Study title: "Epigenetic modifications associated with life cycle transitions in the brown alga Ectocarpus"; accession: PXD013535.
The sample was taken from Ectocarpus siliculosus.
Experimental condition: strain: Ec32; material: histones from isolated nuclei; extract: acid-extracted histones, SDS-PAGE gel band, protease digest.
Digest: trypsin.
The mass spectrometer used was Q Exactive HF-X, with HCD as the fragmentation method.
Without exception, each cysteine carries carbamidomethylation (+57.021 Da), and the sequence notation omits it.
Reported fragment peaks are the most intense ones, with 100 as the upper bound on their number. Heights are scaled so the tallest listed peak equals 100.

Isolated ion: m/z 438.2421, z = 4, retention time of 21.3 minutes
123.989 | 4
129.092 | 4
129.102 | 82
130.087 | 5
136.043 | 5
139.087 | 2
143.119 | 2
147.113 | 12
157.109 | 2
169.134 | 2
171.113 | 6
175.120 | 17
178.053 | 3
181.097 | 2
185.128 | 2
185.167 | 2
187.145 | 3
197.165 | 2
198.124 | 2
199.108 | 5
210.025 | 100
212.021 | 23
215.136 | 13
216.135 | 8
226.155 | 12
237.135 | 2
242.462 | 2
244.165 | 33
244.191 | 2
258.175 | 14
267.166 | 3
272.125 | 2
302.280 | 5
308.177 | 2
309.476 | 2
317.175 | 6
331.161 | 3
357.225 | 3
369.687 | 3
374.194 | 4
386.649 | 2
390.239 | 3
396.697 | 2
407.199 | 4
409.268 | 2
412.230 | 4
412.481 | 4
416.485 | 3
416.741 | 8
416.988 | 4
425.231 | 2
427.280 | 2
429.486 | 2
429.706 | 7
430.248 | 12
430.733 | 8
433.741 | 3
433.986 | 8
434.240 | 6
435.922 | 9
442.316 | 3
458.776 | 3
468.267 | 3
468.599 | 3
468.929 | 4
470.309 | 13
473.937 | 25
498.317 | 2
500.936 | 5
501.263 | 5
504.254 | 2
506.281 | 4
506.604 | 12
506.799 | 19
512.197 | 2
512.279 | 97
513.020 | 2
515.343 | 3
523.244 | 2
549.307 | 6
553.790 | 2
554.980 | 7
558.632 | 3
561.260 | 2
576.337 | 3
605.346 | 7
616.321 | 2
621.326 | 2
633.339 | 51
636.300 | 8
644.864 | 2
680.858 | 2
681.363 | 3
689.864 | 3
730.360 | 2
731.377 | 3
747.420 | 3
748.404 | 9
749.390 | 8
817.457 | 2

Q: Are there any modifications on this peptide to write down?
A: No, nothing to report.

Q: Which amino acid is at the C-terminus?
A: Arginine (R).

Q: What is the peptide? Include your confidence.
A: SKDNHRPTAVEALRR, probability 99%

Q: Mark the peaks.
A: y1-H2O 157.109, y1 175.120, b2-H2O 198.124, b2-NH3 199.108, b2 216.135, y4 2+ 258.175, b3 331.161, b6 2+ 369.687, y10 3+ 390.239, y14 4+ 416.485, y3-NH3 427.280, prec-H2O 4+ 433.741, prec-NH3 4+ 433.986, prec-NH3 4+ isotope 434.240, y11 3+ 435.922, y12 3+ 473.937, y4-NH3 498.317, b9 2+ 504.254, y9 2+ 506.799, y13 3+ 512.279, y4 515.343, b10 2+ 553.790, y14 3+ 554.980, y10-NH3 2+ 576.337, y11-NH3 2+ 644.864